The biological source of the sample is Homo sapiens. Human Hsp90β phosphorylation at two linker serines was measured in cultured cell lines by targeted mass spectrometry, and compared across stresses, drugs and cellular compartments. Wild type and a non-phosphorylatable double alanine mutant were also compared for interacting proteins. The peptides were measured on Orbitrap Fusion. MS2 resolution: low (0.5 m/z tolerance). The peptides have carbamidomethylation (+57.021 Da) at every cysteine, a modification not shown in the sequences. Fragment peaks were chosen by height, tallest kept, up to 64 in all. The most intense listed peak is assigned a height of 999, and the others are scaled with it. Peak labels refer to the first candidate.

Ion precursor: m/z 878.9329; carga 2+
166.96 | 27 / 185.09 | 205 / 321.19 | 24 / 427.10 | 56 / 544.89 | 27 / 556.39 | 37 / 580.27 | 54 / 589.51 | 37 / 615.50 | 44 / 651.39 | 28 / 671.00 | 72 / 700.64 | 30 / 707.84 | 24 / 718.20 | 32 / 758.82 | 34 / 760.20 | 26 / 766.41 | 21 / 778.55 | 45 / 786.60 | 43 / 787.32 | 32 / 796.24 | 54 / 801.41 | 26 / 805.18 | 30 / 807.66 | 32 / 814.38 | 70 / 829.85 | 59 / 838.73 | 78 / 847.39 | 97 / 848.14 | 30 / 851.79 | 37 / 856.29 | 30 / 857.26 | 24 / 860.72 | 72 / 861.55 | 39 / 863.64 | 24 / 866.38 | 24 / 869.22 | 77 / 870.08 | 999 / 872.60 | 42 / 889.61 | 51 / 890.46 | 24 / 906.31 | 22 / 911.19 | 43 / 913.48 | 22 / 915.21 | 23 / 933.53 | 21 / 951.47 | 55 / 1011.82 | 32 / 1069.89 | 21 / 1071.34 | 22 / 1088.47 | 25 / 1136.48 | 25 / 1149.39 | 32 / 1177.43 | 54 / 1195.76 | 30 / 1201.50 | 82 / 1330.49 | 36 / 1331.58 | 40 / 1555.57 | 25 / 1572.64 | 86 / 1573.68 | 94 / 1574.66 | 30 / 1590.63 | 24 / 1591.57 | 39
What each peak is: {"166.96": "y1-18", "185.09": "y1", "321.19": "y2", "427.10": "b3", "580.27": "y4", "870.08": "prec-18^2", "951.47": "y7", "1071.34": "y8-17", "1088.47": "y8", "1177.43": "b9", "1201.50": "y9", "1330.49": "y10", "1555.57": "b12-17", "1572.64": "b12", "1573.68": "y12-17", "1574.66": "y12-17 M+1", "1590.63": "y12"}
ID: R(+10)MEELHNQEMQK(+8)R(+10)
Probability: 0.99
Close rivals: nothing close
Calculated monoisotopic mass: 1755.8503 Da
Mass error: +0.5 ppm
Share of listed intensity explained: 51%
Source protein: Splicing factor, proline- and glutamine-rich (SFPQ, P23246)
Residues: 548-560
Order not fixed by the main ion series: M2-E3, N7-E9, M10-Q11